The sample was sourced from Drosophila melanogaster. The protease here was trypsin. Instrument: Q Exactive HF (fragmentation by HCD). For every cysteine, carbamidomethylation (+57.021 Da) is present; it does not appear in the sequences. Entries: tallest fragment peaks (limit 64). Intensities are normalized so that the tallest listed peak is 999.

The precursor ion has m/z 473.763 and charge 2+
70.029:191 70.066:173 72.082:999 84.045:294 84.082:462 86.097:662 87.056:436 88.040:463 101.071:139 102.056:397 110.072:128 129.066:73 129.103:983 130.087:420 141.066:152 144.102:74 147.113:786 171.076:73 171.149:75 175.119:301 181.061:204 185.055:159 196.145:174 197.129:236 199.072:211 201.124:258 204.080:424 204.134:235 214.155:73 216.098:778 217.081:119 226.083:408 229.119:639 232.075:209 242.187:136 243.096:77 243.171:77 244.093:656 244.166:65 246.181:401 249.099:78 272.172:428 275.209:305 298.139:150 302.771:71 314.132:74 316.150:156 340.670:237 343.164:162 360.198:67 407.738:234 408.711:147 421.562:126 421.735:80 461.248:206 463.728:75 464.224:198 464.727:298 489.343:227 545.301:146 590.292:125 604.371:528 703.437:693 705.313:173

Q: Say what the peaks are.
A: {"imm. V": 72.08, "imm. E-H2O": 84.05, "imm. K-NH3": 84.08, "imm. L/I": 86.10, "a1": 87.06, "imm. D": 88.04, "imm. E": 102.06, "y1-H2O": 129.10, "y1-NH3": 130.09, "y1": 147.11, "internal DT-H2O": 199.07, "internal EV-CO": 201.12, "a2": 216.10, "internal DT": 217.08, "b2-H2O": 226.08, "internal EV": 229.12, "internal IK": 242.19, "b2": 244.09, "y2": 275.21, "internal VDT-H2O": 298.14, "internal VDT": 316.15, "b3": 343.16, "y7-H2O++": 407.74, "y4": 489.34, "y5": 604.37, "y6": 703.44}

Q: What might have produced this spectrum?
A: NEVDTIKK
Chance of being right: 99%

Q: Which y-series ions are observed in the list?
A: y1, y2, y4, y5 and y6.

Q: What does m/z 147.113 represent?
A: The annotation at m/z 147.113 is y1, which stands for the last residue (K), charge 1+.